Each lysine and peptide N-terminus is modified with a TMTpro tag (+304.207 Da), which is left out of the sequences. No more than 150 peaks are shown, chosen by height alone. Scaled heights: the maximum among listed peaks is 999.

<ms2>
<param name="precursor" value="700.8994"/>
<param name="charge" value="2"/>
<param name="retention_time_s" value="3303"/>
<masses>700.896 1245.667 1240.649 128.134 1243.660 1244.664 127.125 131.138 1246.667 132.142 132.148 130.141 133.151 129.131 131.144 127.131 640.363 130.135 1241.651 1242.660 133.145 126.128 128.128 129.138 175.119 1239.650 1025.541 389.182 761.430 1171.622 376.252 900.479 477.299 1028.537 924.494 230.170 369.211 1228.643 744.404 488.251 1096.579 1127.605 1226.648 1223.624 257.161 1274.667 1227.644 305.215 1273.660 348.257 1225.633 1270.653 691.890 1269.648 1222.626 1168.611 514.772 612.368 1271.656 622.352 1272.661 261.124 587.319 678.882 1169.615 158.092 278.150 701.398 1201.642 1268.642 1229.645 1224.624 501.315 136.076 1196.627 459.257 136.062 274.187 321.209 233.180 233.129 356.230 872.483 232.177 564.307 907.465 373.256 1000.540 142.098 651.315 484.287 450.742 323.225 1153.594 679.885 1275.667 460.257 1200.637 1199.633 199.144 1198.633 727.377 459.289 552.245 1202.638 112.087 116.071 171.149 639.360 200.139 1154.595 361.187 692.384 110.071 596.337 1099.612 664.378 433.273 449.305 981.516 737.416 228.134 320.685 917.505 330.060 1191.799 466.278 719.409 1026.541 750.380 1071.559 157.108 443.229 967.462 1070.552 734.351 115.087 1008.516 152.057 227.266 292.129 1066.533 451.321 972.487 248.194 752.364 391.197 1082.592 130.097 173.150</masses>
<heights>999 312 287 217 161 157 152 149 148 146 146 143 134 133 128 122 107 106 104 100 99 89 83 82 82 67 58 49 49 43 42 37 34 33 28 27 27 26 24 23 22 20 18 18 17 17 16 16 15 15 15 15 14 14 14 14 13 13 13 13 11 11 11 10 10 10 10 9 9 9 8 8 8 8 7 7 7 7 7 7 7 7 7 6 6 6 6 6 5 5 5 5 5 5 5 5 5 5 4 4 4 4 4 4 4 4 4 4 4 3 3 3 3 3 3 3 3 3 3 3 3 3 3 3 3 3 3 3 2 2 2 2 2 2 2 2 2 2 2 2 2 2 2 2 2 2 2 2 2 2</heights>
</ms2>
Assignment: ATYPYQVVR - confident
Precursor error: +4.1 ppm
Share of listed intensity explained: 66%
Cleavages seen: 8 of 8
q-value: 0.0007
Protein: Solute carrier family 25 member 32 (SLC25A32, Q9H2D1)
Position in protein: 241-249
Organism: Homo sapiens
Specificity: one end was not made by the enzyme
Assigned peaks: 700.896 [parent^2]; 128.134 [reporter ion]; 127.125 [reporter ion]; 131.138 [reporter ion]; 132.142 [reporter ion]; 132.148 [reporter ion]; 130.141 [reporter ion]; 133.151 [reporter ion]; 129.131 [reporter ion]; 131.144 [reporter ion]; 127.131 [reporter ion]; 640.363 [b(3)]; 130.135 [reporter ion]; 133.145 [reporter ion]; 126.128 [reporter ion]; 128.128 [reporter ion]; 129.138 [reporter ion]; 175.119 [y(1)]; 1025.541 [y(8)]; 389.182 [internal PYQ]; 761.430 [y(6)]; 376.252 [b(1)]; 900.479 [b(5)]; 477.299 [b(2)]; 1028.537 [b(6)]; 924.494 [y(7)]; 744.404 [y(6)-NH3]; 488.251 [internal PYQV]; 1127.605 [b(7)]; 257.161 [y(2)-NH3]; 305.215 [cleaved tag]; 348.257 [a(1)]; 691.890 [parent-H2O^2]; 612.368 [a(3)]; 622.352 [b(3)-H2O]; 587.319 [internal PYQVV]; 158.092 [y(1)-NH3]; 701.398 [parent^2+i]; 501.315 [y(4)]; 136.076 [Y immonium]; 274.187 [y(2)]; 356.230 [y(3)-NH3]; 872.483 [a(5)]; 907.465 [y(7)-NH3]; 373.256 [y(3)]; 1000.540 [a(6)]; 484.287 [y(4)-NH3]; 459.289 [b(2)-H2O]; 552.245 [internal YPYQ]; 112.087 [R-NH3 immonium]; 1099.612 [a(7)]; 664.378 [y(5)]; 449.305 [a(2)]; 737.416 [b(4)]; 719.409 [b(4)-H2O]; 1026.541 [y(8)+i]; 157.108 [y(1)-H2O]; 1008.516 [y(8)-NH3]; 391.197 [internal YQV]

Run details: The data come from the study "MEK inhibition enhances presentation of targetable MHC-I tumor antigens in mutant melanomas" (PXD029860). Sample source (organism): Homo sapiens. The study asks how MEK inhibition changes the repertoire of MHC-I-presented peptides in NRAS or BRAF mutant melanoma cell lines. Quantitative immunopeptidomics, with ubiquitination and protein expression profiling, compared MEK inhibitor-treated cells with controls to find upregulated tumor antigens that can then be targeted with pMHC-specific T cell engagers and antibody drug conjugates. MHC-I peptide immunoprecipitation from melanoma cell lines treated with MEK inhibitors (binimetinib or trametinib), multiplexed quantitative LC-MS/MS on Orbitrap Q Exactive HF-X or Orbitrap Exploris 480. The sample: strain: SK-MEL-28; material: melanoma cells. The digestion used trypsin. Instrument: Orbitrap Exploris 480 (fragmentation by HCD).